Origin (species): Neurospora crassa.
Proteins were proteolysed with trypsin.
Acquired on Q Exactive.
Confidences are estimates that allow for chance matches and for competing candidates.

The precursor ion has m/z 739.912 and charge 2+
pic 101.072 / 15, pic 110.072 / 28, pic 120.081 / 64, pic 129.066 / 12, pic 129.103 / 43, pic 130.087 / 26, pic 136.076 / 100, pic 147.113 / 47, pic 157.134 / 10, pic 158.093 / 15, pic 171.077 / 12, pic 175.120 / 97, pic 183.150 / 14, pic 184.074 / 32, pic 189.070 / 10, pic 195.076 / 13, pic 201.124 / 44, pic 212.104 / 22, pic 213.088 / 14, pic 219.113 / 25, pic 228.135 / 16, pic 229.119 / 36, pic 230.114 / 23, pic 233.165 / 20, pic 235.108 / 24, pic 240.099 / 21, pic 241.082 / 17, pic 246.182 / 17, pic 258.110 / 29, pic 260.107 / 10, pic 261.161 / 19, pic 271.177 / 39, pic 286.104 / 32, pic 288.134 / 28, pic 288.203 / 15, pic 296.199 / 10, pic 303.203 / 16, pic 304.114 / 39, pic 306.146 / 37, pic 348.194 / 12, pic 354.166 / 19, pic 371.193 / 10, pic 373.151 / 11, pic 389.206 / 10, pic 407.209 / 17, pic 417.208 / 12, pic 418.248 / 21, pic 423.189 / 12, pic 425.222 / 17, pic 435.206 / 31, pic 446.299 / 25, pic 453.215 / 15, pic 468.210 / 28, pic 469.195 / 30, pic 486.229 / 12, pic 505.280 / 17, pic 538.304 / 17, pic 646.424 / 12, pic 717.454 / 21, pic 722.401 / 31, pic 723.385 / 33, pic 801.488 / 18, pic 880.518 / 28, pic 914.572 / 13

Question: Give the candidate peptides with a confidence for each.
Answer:
1. QELDIYASISLVK (99%)

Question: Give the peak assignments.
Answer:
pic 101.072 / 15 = a1, pic 110.072 / 28 = ?, pic 120.081 / 64 = ?, pic 129.066 / 12 = ?, pic 129.103 / 43 = y1-18, pic 130.087 / 26 = y1-17, pic 136.076 / 100 = Imm-Y, pic 147.113 / 47 = y1, pic 157.134 / 10 = ?, pic 158.093 / 15 = ?, pic 171.077 / 12 = ?, pic 175.120 / 97 = ?, pic 183.150 / 14 = ?, pic 184.074 / 32 = ?, pic 189.070 / 10 = ?, pic 195.076 / 13 = ?, pic 201.124 / 44 = ?, pic 212.104 / 22 = ?, pic 213.088 / 14 = ?, pic 219.113 / 25 = ?, pic 228.135 / 16 = ?, pic 229.119 / 36 = ?, pic 230.114 / 23 = a2, pic 233.165 / 20 = ?, pic 235.108 / 24 = ?, pic 240.099 / 21 = b2-18, pic 241.082 / 17 = b2-17, pic 246.182 / 17 = y2, pic 258.110 / 29 = b2, pic 260.107 / 10 = ?, pic 261.161 / 19 = ?, pic 271.177 / 39 = ?, pic 286.104 / 32 = ?, pic 288.134 / 28 = ?, pic 288.203 / 15 = ?, pic 296.199 / 10 = ?, pic 303.203 / 16 = ?, pic 304.114 / 39 = ?, pic 306.146 / 37 = ?, pic 348.194 / 12 = int. IYA, pic 354.166 / 19 = b3-17, pic 371.193 / 10 = b3, pic 373.151 / 11 = ?, pic 389.206 / 10 = ?, pic 407.209 / 17 = ?, pic 417.208 / 12 = ?, pic 418.248 / 21 = ?, pic 423.189 / 12 = ?, pic 425.222 / 17 = ?, pic 435.206 / 31 = ?, pic 446.299 / 25 = y4, pic 453.215 / 15 = ?, pic 468.210 / 28 = b4-18, pic 469.195 / 30 = b4-17, pic 486.229 / 12 = ?, pic 505.280 / 17 = ?, pic 538.304 / 17 = ?, pic 646.424 / 12 = ?, pic 717.454 / 21 = y7, pic 722.401 / 31 = ?, pic 723.385 / 33 = ?, pic 801.488 / 18 = ?, pic 880.518 / 28 = y8, pic 914.572 / 13 = ?

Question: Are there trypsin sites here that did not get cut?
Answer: None were missed.

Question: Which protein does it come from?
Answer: Isocitrate dehydrogenase [NAD] subunit 1, mitochondrial (tca-6, Q7SFV4), residues 135 to 147.

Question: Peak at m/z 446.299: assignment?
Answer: m/z 446.299, ion y4, the last 4 residues (SLVK), charge 1+.

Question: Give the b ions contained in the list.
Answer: b2 and b3.